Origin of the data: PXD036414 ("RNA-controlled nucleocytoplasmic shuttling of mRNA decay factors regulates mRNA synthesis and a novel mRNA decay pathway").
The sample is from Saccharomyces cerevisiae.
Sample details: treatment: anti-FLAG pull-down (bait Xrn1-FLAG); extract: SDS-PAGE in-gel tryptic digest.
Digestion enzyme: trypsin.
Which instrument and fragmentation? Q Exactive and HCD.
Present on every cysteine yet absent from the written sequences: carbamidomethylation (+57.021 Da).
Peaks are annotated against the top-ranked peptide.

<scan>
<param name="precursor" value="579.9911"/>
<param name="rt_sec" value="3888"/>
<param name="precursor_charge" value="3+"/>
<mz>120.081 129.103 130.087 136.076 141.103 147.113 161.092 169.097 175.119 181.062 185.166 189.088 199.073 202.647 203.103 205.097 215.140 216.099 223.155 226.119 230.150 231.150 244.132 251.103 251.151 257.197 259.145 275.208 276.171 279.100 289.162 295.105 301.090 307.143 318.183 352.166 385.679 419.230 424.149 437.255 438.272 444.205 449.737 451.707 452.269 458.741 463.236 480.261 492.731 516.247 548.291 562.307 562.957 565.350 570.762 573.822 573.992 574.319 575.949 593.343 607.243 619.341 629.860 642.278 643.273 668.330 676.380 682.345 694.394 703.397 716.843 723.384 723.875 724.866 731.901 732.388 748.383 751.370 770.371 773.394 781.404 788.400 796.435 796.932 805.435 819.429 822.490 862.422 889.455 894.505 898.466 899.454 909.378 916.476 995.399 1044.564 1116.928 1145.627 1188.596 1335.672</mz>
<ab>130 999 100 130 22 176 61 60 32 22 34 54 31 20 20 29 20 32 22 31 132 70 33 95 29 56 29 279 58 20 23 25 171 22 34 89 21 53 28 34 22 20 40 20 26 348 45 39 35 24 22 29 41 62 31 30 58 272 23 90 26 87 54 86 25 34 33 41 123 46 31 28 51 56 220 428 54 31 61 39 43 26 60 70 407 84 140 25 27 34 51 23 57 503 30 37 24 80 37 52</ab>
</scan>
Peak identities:
| m/z | ion |
|---|---|
| 147.113 | y1 |
| 275.208 | y2 |
| 619.341 | y5 |
| 748.383 | y6 |
| 819.429 | y7 |
| 916.476 | y8 |
| 458.741 | y8++ |
| 1044.564 | y9 |
| 1145.627 | y10 |
| 629.860 | y11++ |
| 703.397 | y12++ |
| 731.901 | y13++ |
| 805.435 | y14++ |
| 276.171 | b2 |
| 480.261 | b4 |
| 593.343 | b5 |
| 694.394 | b6 |
| 822.490 | b7 |
| 732.388 | b13++ |
| 796.435 | b14++ |
| 129.103 | y1-H2O |
| 130.087 | y1-NH3 |
| 257.197 | y2-H2O |
| 898.466 | y8-H2O |
| 899.454 | y8-NH3 |
| 449.737 | y8-H2O++ |
| 796.932 | y14-NH3++ |
| 259.145 | b2-NH3 |
| 463.236 | b4-NH3 |
| 676.380 | b6-H2O |
| 723.384 | b13-H2O++ |
| 723.875 | b13-NH3++ |
| 452.269 | a4 |
| 565.350 | a5 |
| 573.992 | prec-H2O+++ |
| 574.319 | prec-NH3+++ |
| 141.103 | internal PA-CO |
| 169.097 | internal PA |
| 205.097 | internal FG |
| 215.140 | internal IT |
| 230.150 | internal TK |
| 244.132 | internal DK |
| 318.183 | internal GFI |
| 352.166 | internal FGF |
| 419.230 | internal GFIT |
| 642.278 | internal PAETQD |
| 120.081 | Imm-F |
Likeliest peptide: KFGFITKPAETQDKK
Match probability: 99%
Other contenders: none found
Modified residues: none
Chemical formula: C80H128N20O23
Theoretical neutral mass: 1736.9461 Da
Matched intensity: 75%
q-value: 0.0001
Protein match: 5'-3' exoribonuclease 1 (XRN1, P22147)
Measured neutral mass: 1736.951 Da
Residues the ladder does not order: T11-D13